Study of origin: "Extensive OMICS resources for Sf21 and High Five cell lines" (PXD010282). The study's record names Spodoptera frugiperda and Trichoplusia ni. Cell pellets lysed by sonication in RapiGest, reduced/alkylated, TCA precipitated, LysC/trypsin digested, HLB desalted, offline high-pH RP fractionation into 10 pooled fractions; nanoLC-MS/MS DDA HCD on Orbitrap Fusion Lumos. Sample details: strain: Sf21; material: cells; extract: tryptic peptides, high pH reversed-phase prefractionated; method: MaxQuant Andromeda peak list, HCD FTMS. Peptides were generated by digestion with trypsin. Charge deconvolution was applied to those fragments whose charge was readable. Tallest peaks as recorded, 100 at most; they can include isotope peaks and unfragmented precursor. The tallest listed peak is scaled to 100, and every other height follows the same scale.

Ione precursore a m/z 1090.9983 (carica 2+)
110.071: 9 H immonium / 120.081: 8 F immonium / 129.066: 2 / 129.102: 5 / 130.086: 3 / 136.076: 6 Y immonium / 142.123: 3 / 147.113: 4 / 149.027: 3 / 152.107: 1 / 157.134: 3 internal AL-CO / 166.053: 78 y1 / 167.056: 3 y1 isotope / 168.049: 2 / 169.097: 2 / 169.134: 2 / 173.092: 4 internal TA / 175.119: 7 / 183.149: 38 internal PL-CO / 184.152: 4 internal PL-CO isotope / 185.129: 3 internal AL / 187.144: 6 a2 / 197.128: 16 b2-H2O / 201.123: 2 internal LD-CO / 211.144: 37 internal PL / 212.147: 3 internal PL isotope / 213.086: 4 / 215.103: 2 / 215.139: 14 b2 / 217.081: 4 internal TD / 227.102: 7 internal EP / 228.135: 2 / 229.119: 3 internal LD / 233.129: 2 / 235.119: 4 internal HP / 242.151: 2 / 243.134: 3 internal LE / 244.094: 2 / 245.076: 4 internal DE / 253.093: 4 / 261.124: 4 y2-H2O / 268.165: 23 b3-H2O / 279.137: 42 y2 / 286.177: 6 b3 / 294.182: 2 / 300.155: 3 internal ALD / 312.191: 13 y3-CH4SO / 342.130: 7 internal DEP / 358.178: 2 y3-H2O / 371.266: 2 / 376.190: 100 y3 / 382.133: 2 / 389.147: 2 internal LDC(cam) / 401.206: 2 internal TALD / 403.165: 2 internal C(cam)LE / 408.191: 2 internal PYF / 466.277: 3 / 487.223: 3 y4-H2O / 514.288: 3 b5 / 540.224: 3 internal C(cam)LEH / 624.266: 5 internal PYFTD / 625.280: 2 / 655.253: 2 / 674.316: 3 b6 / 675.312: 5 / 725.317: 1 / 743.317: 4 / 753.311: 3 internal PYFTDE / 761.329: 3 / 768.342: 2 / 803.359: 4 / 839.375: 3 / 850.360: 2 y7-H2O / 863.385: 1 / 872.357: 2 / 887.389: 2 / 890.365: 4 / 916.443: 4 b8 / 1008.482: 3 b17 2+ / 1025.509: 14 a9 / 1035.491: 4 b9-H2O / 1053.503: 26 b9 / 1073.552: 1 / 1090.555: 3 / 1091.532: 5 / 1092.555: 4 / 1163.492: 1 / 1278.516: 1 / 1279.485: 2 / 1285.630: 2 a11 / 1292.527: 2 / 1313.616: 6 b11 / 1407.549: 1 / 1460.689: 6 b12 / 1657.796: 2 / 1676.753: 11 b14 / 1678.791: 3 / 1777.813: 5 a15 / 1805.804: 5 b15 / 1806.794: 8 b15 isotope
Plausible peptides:
  LTALDC(cam)LEHPYFTDEPLM(ox) (prob. 95%)
Molecular formula: C97H145N21O32S2
Error: +0.7 ppm
Bond coverage: 12 of 17
From protein: cyclin-dependent kinase (LOC118279786, A0A2H1W6R1)
Protein's organism: Spodoptera frugiperda
Residues the ladder does not order: L1-T2, L4-D5, L7-E8, P10-Y11, T13-D14